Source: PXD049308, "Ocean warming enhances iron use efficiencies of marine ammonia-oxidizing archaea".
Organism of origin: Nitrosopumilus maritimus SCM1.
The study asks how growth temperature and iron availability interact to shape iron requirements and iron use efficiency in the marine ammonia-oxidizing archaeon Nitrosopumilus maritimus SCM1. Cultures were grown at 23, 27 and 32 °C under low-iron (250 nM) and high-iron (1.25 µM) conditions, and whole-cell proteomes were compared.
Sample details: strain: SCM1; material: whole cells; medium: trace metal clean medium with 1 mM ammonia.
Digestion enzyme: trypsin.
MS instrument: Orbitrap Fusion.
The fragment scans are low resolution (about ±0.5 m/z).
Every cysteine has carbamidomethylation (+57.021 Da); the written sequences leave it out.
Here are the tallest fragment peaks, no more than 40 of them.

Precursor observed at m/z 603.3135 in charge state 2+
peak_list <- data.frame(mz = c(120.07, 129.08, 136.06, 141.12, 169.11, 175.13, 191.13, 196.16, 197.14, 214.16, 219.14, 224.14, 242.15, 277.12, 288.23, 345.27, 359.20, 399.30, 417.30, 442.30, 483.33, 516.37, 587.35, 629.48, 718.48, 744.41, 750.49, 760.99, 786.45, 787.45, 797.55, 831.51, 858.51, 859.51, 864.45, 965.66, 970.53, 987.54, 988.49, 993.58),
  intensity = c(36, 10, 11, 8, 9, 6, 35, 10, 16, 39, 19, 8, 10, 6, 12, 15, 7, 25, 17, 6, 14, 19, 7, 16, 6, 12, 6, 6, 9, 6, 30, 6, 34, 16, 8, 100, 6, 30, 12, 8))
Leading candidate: AFENDLVELR
Estimated confidence: 99%
Modified residues: none; Mass error: +3.0 ppm; Explained intensity: 45%; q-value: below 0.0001; Protein: Uncharacterized protein (Nmar_0665, A9A3D2); Neutral mass: 1204.612 Da; Order not fixed by the main ion series: A1-F2
Fragment annotation:
120.07  Imm-F
175.13  y1
191.13  a2
219.14  b2
288.23  y2
399.30  y3-H2O
417.30  y3
516.37  y4
629.48  y5
744.41  y6
858.51  y7
859.51  y7 iso1
970.53  y8-NH3
987.54  y8
988.49  y8 iso1